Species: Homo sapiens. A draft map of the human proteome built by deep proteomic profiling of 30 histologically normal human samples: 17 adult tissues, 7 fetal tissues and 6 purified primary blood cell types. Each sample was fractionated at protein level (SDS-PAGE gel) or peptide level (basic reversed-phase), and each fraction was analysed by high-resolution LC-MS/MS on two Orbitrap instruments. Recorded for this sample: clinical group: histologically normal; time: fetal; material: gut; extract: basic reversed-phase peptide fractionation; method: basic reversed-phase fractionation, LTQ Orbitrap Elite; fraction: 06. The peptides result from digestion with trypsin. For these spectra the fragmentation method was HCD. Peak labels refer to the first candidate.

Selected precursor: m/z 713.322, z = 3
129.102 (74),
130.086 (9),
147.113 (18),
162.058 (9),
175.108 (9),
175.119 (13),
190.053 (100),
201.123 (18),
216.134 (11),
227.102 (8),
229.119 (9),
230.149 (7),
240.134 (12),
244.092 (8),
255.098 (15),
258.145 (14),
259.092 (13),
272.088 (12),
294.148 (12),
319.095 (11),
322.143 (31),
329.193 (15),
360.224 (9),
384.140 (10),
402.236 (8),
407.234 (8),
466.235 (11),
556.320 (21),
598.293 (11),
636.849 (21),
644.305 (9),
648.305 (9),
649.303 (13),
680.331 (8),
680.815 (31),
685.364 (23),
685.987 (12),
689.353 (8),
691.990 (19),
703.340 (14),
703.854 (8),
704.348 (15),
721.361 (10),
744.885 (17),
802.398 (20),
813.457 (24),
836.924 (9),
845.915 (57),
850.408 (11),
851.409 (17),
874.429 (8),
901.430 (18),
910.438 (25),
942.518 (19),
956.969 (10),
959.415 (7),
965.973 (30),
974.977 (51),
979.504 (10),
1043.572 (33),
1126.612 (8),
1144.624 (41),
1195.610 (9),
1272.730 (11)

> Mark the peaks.
ion	m/z
y(1) +R	175.119
y(3) +GP	329.193
y(5) +NL	556.320
y(6) +E	685.364
y(7) +K	813.457
y(7)++	407.234
y(11)++	636.849
y(13)++ +SE	744.885
y(14)++ +D	802.398
y(15)++ +S	845.915
y(16)++ +E	910.438
b(1) +[+42.0106]-M[+15.9949]	190.053
b(2) +E	319.095
y(16)-H2O++	901.430
b(2)-CH4SO	255.098
b(3)-CH4SO	384.140
a(1)	162.058
precursor-CH4SO+++	691.990
int. KT	230.149
int. EK-H2O	240.134
int. EN	244.092
int. EK	258.145
int. EE	259.092

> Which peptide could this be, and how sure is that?
[+42.0106]-M[+15.9949]EESDSEKTTEKENLGPR
Conf.: almost certain, 99%

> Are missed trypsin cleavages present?
Missed after K8 and K12; count 2.

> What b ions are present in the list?
b1 and b2.

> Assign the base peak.
At m/z 190.053: b(1), corresponding to the first residue (M), charge 1+.

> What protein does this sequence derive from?
Ras-related GTP-binding protein B (RRAGB, Q5VZM2), residues 1 to 18.